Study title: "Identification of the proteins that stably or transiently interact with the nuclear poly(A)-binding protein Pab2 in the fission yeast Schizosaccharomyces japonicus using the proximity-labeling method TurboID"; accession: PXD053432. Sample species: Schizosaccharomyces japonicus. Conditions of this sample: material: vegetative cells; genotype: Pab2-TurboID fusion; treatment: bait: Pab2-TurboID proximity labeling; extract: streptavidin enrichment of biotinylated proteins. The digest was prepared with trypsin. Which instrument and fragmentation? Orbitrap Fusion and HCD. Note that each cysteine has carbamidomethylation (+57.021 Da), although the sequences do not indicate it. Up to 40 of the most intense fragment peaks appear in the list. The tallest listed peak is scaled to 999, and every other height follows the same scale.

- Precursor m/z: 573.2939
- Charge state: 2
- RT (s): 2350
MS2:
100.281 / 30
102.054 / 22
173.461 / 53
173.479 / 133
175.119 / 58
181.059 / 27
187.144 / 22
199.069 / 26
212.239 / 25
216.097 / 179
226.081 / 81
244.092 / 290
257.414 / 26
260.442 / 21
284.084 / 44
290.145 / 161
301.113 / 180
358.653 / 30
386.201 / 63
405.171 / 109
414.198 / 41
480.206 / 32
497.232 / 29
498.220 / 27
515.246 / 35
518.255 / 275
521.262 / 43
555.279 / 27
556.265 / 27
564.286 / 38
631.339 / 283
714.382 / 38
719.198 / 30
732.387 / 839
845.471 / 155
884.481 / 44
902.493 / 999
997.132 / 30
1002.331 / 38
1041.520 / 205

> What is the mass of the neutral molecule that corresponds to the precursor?
The neutral mass is 1144.573 Da, from (m/z − 1.00728) × 2.

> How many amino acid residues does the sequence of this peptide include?
Length: 10 residues.

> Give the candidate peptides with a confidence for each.
1. NEGLTLLDDR (secure)

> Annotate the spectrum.
  102.05 E immonium
  175.12 y1
  216.10 a2
  226.08 b2-18
  244.09 b2
  284.08 b3-17
  290.15 y2
  301.11 b3
  386.20 a4
  405.17 y3
  414.20 b4
  497.23 b5-18
  498.22 b5-17
  515.25 b5
  518.26 y4
  564.29 prec-18^2+
  631.34 y5
  714.38 y6-18
  732.39 y6
  845.47 y7
  884.48 y8-18
  902.49 y8

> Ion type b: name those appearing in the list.
b2, b3, b4 and b5.

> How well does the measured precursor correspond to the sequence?
The mass error is +0.7 ppm, as the calculated m/z is 573.2935.

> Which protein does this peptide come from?
Ribosome biogenesis protein Ltv1 (ltv1, B6K0E4), residues 304 to 313.

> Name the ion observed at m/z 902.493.
The ion at m/z 902.493 is y8, corresponding to the last 8 residues (GLTLLDDR), charge 1+.